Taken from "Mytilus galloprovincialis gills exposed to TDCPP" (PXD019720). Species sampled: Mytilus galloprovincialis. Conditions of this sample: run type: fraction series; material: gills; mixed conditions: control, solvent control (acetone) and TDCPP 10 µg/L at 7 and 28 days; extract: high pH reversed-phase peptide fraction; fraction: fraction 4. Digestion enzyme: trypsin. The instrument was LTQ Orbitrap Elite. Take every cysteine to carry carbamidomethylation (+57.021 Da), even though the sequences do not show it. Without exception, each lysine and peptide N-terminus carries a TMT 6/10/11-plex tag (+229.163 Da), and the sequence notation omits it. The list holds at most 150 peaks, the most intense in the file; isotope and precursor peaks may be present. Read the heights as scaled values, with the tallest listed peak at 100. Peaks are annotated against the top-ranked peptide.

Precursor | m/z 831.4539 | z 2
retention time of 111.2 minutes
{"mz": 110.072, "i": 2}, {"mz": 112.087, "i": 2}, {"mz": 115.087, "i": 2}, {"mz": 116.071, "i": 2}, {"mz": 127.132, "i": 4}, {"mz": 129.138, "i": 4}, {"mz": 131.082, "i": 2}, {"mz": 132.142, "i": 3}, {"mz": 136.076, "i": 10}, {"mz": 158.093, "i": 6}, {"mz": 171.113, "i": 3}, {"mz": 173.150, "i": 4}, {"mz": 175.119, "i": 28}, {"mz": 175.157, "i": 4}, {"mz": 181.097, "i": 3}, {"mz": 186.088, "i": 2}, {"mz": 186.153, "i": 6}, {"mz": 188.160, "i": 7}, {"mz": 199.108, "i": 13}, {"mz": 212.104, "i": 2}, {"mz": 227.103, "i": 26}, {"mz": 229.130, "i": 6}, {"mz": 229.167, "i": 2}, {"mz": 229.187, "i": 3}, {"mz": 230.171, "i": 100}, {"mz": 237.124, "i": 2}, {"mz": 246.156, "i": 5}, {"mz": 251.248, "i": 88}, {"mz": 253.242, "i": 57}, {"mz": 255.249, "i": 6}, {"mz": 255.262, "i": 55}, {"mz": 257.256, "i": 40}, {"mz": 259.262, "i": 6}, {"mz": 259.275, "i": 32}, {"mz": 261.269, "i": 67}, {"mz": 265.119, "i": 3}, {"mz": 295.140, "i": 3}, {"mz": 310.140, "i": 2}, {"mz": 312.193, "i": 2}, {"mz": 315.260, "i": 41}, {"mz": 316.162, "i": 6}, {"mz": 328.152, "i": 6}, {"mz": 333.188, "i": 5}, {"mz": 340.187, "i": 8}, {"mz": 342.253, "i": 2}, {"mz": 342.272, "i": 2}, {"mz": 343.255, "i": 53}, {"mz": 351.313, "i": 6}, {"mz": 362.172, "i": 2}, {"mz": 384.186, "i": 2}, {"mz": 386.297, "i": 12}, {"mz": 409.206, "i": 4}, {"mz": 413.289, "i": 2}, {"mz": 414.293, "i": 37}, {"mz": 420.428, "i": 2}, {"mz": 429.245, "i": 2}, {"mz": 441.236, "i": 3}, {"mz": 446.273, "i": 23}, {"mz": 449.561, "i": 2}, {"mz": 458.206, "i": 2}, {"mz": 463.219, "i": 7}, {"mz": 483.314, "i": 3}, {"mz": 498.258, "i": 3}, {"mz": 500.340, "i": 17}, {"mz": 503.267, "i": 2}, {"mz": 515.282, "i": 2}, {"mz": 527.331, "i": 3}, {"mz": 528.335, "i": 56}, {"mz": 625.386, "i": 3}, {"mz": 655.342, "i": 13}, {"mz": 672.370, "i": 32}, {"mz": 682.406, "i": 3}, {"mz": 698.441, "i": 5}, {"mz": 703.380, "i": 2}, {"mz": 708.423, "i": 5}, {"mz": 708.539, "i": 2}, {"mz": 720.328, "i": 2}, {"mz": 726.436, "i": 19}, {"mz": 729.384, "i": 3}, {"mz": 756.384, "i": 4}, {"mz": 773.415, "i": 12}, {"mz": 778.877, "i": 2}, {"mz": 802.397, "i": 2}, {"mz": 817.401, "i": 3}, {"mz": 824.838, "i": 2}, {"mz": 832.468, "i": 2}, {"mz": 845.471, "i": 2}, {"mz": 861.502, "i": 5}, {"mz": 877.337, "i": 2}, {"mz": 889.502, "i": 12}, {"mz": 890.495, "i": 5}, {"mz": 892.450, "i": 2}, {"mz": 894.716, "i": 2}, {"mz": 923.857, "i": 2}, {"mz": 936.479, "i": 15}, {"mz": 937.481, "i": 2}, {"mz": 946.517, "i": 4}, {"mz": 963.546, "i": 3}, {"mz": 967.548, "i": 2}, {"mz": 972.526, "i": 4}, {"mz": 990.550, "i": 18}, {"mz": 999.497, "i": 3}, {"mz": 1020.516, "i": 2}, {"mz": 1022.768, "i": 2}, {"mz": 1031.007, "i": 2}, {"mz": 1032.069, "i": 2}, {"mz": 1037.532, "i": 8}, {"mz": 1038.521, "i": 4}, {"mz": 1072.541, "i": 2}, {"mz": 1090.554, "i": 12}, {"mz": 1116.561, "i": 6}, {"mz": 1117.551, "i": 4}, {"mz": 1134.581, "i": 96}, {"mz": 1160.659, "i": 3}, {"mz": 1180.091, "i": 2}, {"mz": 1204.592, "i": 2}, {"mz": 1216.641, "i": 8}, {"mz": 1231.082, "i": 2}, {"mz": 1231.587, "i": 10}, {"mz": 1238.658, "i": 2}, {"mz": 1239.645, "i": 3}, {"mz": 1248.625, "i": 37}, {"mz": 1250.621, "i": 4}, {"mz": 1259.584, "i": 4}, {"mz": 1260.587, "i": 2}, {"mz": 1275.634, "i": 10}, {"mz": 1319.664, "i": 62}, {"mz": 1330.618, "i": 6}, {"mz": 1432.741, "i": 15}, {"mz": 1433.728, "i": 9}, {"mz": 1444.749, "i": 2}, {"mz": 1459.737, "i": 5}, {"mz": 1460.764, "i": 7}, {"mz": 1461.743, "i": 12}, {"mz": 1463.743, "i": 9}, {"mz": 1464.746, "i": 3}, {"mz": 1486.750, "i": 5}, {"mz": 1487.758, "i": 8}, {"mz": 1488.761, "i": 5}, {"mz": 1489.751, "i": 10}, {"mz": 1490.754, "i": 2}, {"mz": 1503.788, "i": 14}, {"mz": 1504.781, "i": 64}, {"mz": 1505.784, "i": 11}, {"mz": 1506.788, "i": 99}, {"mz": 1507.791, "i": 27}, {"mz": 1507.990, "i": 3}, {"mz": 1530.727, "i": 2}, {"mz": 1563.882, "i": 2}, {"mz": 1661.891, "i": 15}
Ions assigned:
175.119 → y1
246.156 → y2
333.188 → y3
446.273 → y4
672.370 → y6
773.415 → y7
936.479 → y8
1037.532 → y9
1134.581 → y10
1248.625 → y11
1319.664 → y12
343.255 → b1
414.293 → b2
528.335 → b3
625.386 → b4
726.436 → b5
889.502 → b6
990.550 → b7
1216.641 → b9
158.093 → y1-NH3
229.130 → y2-NH3
316.162 → y3-NH3
429.245 → y4-NH3
655.342 → y6-NH3
756.384 → y7-NH3
1116.561 → y10-H2O
1117.551 → y10-NH3
1231.587 → y11-NH3
708.423 → b5-H2O
315.260 → a1
386.297 → a2
500.340 → a3
698.441 → a5
861.502 → a6
171.113 → PT-CO internal
181.097 → PT-H2O internal
186.088 → AN internal
199.108 → PT internal
212.104 → NP internal
227.103 → PE internal
237.124 → TY-CO internal
265.119 → TY internal
310.140 → TPE-H2O internal
328.152 → TPE internal
340.187 → PEI internal
362.172 → PTY internal
384.186 → ANPT internal
441.236 → TPEI internal
463.219 → PTYT internal
498.258 → PEISA internal
112.087 → Imm-R-NH3
136.076 → Imm-Y
230.171 → whole tag
127.132 → tag reporter
129.138 → tag reporter
937.481 → y8 isotope
Proposed peptide: LANPTYTPEISAR
Assignment confidence: firm, 99%
Mods: only the fixed ones | Monoisotopic mass: 1660.8987 Da | Error: -3.3 ppm | Share of listed intensity explained: 50% | Backbone bonds with an ion: 11 of 12 | Protein's organism: Mytilus galloprovincialis | Measured neutral mass: 1660.893 Da | Stretches of unproven order: P8-E9